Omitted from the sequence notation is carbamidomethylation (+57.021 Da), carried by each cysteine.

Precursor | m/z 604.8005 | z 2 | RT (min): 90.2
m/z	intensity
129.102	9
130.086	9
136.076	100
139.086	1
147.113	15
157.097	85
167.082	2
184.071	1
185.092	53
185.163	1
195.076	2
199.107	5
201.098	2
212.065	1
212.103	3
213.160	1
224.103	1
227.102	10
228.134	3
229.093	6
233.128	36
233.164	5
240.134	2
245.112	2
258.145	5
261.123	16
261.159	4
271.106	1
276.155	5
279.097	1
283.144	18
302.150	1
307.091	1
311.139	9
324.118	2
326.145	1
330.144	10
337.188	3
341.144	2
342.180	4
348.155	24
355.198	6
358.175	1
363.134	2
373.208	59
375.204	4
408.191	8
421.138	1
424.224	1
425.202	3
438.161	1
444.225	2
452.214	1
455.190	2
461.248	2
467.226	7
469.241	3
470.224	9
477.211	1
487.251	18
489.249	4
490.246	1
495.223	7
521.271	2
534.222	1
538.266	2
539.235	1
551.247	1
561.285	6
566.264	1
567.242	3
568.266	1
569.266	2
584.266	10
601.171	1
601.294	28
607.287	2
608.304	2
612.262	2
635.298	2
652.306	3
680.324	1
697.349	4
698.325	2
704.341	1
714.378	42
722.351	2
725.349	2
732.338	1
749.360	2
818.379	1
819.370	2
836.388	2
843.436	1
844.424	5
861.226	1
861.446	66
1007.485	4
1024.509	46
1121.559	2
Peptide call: SPYFINNPEK
Match confidence: near certain
Modified residues: none | Formula: C56H81N13O17 | Calculated monoisotopic mass: 1207.5873 Da | Precursor error: -0.7 ppm | Intensity explained: 92% | Bond coverage: 9 of 9 | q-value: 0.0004 | Protein match: Chaperonin GroEL (groEL, Q1LQS4) | Protein positions: 201-210 | Organism: Cupriavidus metallidurans | Measured neutral mass: 1207.586 Da | Cleavage: one end was not made by the enzyme | Order not shown by the fragments: none
What each peak is: y1-H2O 129.102; y1-NH3 130.086; immonium Y 136.076; y1 147.113; a2 157.097; b2-H2O 167.082; b2 185.092; internal PE-CO 199.107; internal NN-CO 201.098; internal NP 212.103; internal PE 227.102; internal IN 228.134; internal NN 229.093; internal PY-CO 233.128; internal FI-CO 233.164; y2-H2O 258.145; internal PY 261.123; internal FI 261.159; y2 276.155; internal YF-CO 283.144; internal YF 311.139; internal NNP 326.145; b3-H2O 330.144; internal NPE 341.144; internal INN 342.180; b3 348.155; y3-H2O 355.198; y3 373.208; internal FIN 375.204; internal PYF 408.191; internal YFI 424.224; internal NNPE 455.190; a4 467.226; y4-H2O 469.241; y4-NH3 470.224; b4-H2O 477.211; y4 487.251; b4 495.223; internal YFIN 538.266; y9^2+ 561.285; y5-NH3 584.266; y5 601.294; b5 608.304; y6-NH3 697.349; b6-H2O 704.341; y6 714.378; b6 722.351; internal PYFINN 749.360; b7-H2O 818.379; b7-NH3 819.370; b7 836.388; y7-H2O 843.436; y7-NH3 844.424; y7 861.446; y8-NH3 1007.485; y8 1024.509; y9 1121.559

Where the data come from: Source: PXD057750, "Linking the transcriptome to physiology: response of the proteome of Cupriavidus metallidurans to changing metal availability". The sample under study is from Cupriavidus metallidurans CH34. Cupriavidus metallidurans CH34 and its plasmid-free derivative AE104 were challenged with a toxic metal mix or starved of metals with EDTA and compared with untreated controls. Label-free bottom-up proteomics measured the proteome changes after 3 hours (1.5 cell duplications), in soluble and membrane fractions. Protein digestion was performed with trypsin. Measured on Orbitrap Exploris 480 (HCD).